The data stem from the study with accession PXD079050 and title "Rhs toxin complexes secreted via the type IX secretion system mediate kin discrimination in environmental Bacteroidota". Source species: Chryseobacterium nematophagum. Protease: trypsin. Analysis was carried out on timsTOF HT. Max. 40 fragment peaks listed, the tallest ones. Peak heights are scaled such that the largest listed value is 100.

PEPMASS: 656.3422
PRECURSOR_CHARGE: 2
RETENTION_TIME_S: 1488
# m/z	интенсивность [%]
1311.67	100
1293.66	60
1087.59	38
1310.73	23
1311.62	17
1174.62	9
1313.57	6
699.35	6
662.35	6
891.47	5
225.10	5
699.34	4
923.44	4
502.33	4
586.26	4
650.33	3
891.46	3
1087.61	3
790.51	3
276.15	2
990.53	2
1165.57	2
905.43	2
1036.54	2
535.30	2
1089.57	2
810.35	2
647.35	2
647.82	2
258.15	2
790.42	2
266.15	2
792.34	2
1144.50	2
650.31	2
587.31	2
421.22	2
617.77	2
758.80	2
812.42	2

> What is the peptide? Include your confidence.
  HSPVTQC[+57.0215]LIEK | 99%

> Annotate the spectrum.
m/z 276.15: y2
m/z 502.33: y4
m/z 662.35: y5
m/z 790.42: y6
m/z 891.46: y7
m/z 990.53: y8
m/z 1087.59: y9
m/z 1174.62: y10
m/z 225.10: b2
m/z 421.22: b4
m/z 650.33: b6
m/z 810.35: b7
m/z 923.44: b8
m/z 1036.54: b9
m/z 1165.57: b10
m/z 258.15: y2-H2O
m/z 535.30: y9-H2O²⁺
m/z 792.34: b7-H2O
m/z 905.43: b8-H2O
m/z 647.82: prec-NH3²⁺
m/z 1311.67: prec
m/z 699.35: internal PVTQC[+57.0215]L

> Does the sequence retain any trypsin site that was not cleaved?
None were missed.

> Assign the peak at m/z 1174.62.
Assignment for m/z 1174.62: y10, i.e. the last 10 residues (SPVTQCLIEK), charge 1+.

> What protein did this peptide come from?
Carbamoyl phosphate synthase large chain (carB, A0A3M7TH00), residues 198 to 208.

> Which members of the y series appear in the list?
y2, y4, y5, y6, y7, y8, y9 and y10.